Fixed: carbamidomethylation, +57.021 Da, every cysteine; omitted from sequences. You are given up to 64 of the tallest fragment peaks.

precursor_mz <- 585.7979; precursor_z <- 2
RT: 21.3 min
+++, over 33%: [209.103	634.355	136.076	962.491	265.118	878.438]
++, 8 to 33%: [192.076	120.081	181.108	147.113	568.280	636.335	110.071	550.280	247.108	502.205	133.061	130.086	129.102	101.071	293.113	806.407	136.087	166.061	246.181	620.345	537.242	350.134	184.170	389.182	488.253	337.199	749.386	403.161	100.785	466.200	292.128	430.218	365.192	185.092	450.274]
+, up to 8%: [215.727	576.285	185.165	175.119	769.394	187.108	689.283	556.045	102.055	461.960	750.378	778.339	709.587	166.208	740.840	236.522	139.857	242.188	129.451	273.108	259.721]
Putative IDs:
#1 AHGVGDPSGFVK (prob. 99%)
Chemical formula: C52H79N15O16; Theoretical neutral mass: 1169.5829 Da; Intensity explained: 48%; Cleavages seen: 9 of 11; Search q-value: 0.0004; Protein: Dihydrolipoyl dehydrogenase (lpdC, P9WHH9); Location: 385-396; Order taken from the database: G3-V4, P7-S8
Peak labels: 110.071 (Imm-H), 120.081 (Imm-F), 129.102 (y1-H2O), 130.086 (y1-NH3), 147.113 (y1), 181.108 (a2), 185.092 (internal PS), 209.103 (b2), 246.181 (y2), 292.128 (internal SGF), 337.199 (a4), 365.192 (b4), 389.182 (internal PSGF), 450.274 (y4), 488.253 (internal PSGFV), 537.242 (b6), 550.280 (y11(2+)), 634.355 (y6), 749.386 (y7), 778.339 (b9), 806.407 (y8), 962.491 (y10)

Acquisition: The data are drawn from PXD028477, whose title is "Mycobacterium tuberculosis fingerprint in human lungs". Species in the dataset: Homo sapiens and Mycobacterium tuberculosis H37Rv. Sample details: material: exhaled breath condensate; extract: total protein, trypsin digest. The proteins were cleaved with trypsin. The mass spectrometer was Q Exactive HF-X.